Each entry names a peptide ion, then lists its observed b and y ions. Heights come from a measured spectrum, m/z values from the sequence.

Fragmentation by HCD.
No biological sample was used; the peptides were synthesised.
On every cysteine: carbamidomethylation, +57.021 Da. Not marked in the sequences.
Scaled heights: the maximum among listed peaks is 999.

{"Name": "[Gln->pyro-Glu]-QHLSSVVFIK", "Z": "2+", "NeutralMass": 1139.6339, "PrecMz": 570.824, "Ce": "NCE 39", "mz_values": [147.11, 249.10, 260.20, 362.18, 407.27, 449.21, 506.33, 536.25, 605.40, 635.31, 692.43, 734.38, 779.47, 881.45, 892.55], "intensity_values": [230, 999, 130, 200, 140, 160, 60, 100, 20, 90, 30, 110, 90, 10, 40], "label": ["y1", "b2", "y2", "b3", "y3", "b4", "y4", "b5", "y5", "b6", "y6", "b7", "y7", "b8", "y8"]}

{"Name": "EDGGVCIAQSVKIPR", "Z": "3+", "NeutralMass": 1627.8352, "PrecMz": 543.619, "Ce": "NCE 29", "mz_values": [245.08, 272.17, 350.23, 359.12, 385.26, 414.26, 449.78, 506.32, 513.35, 586.33, 612.42, 635.87, 664.38, 692.89, 699.45, 750.40, 827.51, 898.55, 1011.63], "intensity_values": [40, 90, 20, 10, 50, 30, 280, 230, 50, 999, 30, 110, 60, 220, 80, 50, 50, 110, 20], "label": ["b2", "y2", "y6 2+", "b4", "y3", "y7 2+", "y8 2+", "y9 2+", "y4", "y10 2+", "y5", "y11 2+", "y12 2+", "y13 2+", "y6", "y14 2+", "y7", "y8", "y9"]}

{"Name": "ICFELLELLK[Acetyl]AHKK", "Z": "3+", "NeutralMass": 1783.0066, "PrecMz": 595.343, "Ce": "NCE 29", "mz_values": [147.11, 274.12, 275.21, 383.75, 412.27, 440.29, 483.30, 504.81, 550.23, 561.36, 617.90, 653.41, 663.32, 682.42, 755.95, 766.49, 776.40, 835.97, 879.58, 905.44, 1008.62, 1018.53, 1121.70, 1234.79, 1363.83], "intensity_values": [30, 200, 50, 10, 50, 30, 70, 20, 60, 80, 130, 140, 40, 180, 999, 110, 20, 749, 110, 40, 160, 10, 90, 40, 20], "label": ["y1", "b2", "y2", "y6 2+", "y3", "y7 2+", "y4", "y8 2+", "b4", "y9 2+", "y10 2+", "y5", "b5", "y11 2+", "y12 2+", "y6", "b6", "y13 2+", "y7", "b7", "y8", "b8", "y9", "y10", "y11"]}

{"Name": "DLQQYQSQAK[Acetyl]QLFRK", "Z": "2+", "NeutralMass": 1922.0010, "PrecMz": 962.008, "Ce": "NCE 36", "mz_values": [147.11, 229.12, 303.21, 357.18, 450.28, 485.24, 563.37, 648.30, 691.42, 861.53, 932.57, 1060.63, 1147.66, 1275.72, 1438.78, 1566.84], "intensity_values": [20, 380, 180, 350, 200, 190, 140, 80, 210, 300, 400, 270, 999, 649, 629, 240], "label": ["y1", "b2", "y2", "b3", "y3", "b4", "y4", "b5", "y5", "y6", "y7", "y8", "y9", "y10", "y11", "y12"]}

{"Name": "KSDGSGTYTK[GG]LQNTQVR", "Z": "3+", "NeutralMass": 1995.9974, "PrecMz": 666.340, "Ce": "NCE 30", "mz_values": [175.12, 216.13, 274.19, 331.16, 373.20, 402.25, 429.74, 475.21, 503.29, 550.81, 570.27, 601.34, 617.34, 626.81, 633.28, 682.87, 745.40, 747.86, 796.35, 798.39, 833.93, 858.48, 891.44, 897.39, 934.96, 1100.62, 1139.53, 1201.66, 1252.62], "intensity_values": [200, 30, 120, 60, 30, 130, 30, 40, 320, 90, 110, 110, 829, 100, 190, 40, 999, 30, 260, 30, 30, 799, 40, 300, 50, 90, 90, 50, 70], "label": ["y1", "b2", "y2", "b3", "y6 2+", "y3", "y7 2+", "b5", "y4", "y8 2+", "b10 2+", "y9 2+", "y5", "b11 2+", "b7", "y10 2+", "y6", "b13 2+", "b8", "b14 2+", "y14 2+", "y7", "y15 2+", "b9", "y16 2+", "y8", "b10", "y9", "b11"]}

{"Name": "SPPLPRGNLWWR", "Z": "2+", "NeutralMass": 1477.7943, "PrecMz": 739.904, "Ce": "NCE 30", "mz_values": [175.12, 282.14, 361.20, 395.23, 542.79, 547.28, 647.86, 696.39, 831.43, 932.53, 1118.61, 1294.72, 1304.69], "intensity_values": [999, 351, 55, 185, 166, 55, 296, 351, 204, 166, 389, 55, 444], "label": ["y1", "b3", "y2", "b4", "y8 2+", "y3", "y10 2+", "y11 2+", "y6", "b9", "b10", "y10", "b11"]}

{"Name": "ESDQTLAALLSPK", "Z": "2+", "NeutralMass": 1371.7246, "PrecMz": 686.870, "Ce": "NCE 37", "mz_values": [147.11, 217.08, 244.17, 331.20, 332.11, 444.28, 457.29, 460.17, 521.32, 557.37, 561.22, 628.40, 699.44, 812.52, 913.57, 1041.63, 1156.66], "intensity_values": [220, 80, 999, 889, 30, 200, 20, 20, 10, 190, 20, 320, 559, 330, 240, 30, 30], "label": ["y1", "b2", "y2", "y3", "b3", "y4", "y9 2+", "b4", "y10 2+", "y5", "b5", "y6", "y7", "y8", "y9", "y10", "y11"]}